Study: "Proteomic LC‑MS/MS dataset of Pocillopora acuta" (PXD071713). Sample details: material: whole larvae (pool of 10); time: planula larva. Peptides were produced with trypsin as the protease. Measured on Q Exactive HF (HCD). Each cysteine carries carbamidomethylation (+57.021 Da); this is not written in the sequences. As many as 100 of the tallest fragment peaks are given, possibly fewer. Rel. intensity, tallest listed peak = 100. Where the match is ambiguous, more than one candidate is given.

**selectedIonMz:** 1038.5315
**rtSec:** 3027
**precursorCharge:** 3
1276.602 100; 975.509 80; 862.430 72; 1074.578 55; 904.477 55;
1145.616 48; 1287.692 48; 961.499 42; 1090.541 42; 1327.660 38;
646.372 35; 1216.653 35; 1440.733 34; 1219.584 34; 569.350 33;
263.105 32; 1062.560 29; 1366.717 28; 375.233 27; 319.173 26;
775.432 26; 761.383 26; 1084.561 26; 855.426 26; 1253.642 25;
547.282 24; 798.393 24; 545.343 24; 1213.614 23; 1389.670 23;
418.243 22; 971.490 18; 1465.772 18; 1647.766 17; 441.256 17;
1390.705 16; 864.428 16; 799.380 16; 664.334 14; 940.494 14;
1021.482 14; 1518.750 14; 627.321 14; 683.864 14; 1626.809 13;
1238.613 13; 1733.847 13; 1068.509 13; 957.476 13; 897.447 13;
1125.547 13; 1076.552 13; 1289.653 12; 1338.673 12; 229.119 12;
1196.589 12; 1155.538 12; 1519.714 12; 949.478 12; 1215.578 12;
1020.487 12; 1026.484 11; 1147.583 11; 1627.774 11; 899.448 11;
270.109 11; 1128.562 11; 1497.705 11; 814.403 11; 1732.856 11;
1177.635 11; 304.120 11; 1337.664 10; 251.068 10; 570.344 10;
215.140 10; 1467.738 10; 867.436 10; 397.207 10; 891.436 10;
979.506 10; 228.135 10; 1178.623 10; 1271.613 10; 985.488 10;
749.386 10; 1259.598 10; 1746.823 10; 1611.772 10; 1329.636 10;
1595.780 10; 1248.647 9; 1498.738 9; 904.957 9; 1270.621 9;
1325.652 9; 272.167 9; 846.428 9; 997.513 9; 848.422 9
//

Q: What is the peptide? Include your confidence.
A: ILTVEDHYIEGGIGETVAAAVAEETGITVR
Posterior probability: 90%

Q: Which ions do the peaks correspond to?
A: internal GGI at 228.14; y(3) at 375.23; y(5) at 545.34; b(12)++ at 664.33; b(14)++ at 749.39; y(7) at 775.43; b(16)-H2O++ at 855.43; b(16)++ at 864.43; y(8) at 904.48; b(17)-H2O++ at 904.96; b(18)-H2O++ at 940.49; b(18)++ at 949.48; b(8) at 971.49; y(9) at 975.51; y(10) at 1074.58; b(9) at 1084.56; y(11) at 1145.62; b(10) at 1213.61; y(12) at 1216.65; b(11) at 1270.62; y(13) at 1287.69; b(12) at 1327.66; b(13) at 1440.73; b(15) at 1626.81
Probable second peptide in the scan: KPPFVPGLECAGIVEELGEEVTDVEVGSR, 3+, precursor 1038.19. Ions: y(3) at 319.17; y(4) at 418.24; y(5) at 547.28; y(7) at 761.38; y(8) at 862.43; y(9) at 961.50; y(10) at 1090.54; y(11) at 1219.58; b(12) at 1253.64; y(12) at 1276.60; b(13) at 1366.72; y(15) at 1647.77